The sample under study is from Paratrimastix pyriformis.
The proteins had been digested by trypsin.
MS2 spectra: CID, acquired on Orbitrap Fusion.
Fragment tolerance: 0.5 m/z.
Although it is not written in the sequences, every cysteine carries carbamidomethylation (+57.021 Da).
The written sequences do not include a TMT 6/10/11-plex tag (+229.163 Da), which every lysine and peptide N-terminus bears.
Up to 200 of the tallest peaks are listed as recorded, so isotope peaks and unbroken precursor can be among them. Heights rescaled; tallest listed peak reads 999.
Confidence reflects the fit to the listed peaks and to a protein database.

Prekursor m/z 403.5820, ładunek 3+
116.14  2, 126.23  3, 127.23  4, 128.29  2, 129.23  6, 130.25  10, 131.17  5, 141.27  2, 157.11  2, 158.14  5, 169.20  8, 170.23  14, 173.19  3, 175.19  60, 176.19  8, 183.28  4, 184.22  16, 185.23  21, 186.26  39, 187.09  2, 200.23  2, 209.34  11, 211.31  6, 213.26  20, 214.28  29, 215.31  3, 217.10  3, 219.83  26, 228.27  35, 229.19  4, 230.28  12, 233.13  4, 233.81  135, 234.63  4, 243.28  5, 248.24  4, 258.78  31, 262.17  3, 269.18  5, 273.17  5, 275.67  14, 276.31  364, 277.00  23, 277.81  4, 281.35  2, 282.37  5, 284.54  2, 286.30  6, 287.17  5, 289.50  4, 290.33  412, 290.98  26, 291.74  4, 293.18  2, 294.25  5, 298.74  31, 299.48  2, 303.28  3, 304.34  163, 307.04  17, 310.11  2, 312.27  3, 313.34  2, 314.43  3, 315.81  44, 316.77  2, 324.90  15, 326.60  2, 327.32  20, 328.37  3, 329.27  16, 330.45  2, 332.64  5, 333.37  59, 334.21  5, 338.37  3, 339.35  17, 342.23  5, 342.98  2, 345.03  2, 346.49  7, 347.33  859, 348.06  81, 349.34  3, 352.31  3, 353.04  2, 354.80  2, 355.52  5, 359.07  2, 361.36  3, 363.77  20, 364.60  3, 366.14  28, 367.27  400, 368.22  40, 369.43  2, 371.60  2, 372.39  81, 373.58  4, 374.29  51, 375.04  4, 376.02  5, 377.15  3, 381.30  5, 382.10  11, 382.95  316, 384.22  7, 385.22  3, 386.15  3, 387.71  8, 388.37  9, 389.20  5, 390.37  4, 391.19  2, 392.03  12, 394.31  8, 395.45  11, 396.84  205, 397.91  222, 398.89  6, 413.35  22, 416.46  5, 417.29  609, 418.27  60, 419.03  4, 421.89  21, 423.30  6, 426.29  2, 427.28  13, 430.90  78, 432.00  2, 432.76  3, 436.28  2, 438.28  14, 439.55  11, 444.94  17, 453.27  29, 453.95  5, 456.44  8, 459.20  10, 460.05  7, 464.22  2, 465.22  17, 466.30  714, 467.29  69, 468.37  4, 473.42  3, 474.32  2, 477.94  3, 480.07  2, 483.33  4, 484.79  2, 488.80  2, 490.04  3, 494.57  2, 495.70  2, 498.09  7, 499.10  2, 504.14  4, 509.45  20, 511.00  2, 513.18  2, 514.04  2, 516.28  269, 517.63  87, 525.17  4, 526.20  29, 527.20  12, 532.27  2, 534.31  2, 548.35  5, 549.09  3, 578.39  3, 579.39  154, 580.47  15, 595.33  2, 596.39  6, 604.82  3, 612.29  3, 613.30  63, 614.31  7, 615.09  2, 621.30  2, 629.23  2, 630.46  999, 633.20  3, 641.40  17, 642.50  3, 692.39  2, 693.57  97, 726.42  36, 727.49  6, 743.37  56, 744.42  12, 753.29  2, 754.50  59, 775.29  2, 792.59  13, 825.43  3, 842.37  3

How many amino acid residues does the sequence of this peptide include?
It contains 8 residues.

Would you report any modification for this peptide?
Nope.

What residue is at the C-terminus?
Arginine, symbol R.

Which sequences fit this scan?
HVLNVLER
Conf.: secure
Next best: none close

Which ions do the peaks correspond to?
175.19 y_1+; 304.34 y_2+; 417.29 y_3+; 516.28 y_4+; 258.78 y_4++; 630.46 y_5+; 315.81 y_5++; 743.37 y_6+; 372.39 y_6++; 421.89 y_7++; 367.27 b_1+; 466.30 b_2+; 233.81 b_2++; 579.39 b_3+; 290.33 b_3++; 693.57 b_4+; 347.33 b_4++; 396.84 b_5++; 453.27 b_6++; 517.63 b_7++; 726.42 y_6-NH3+; 397.91 precursor-H2O+++; 368.22 b_1+ isotope; 418.27 y_3+ isotope; 467.29 b_2+ isotope; 580.47 b_3+ isotope; 727.49 y_6-NH3+ isotope; 744.42 y_6+ isotope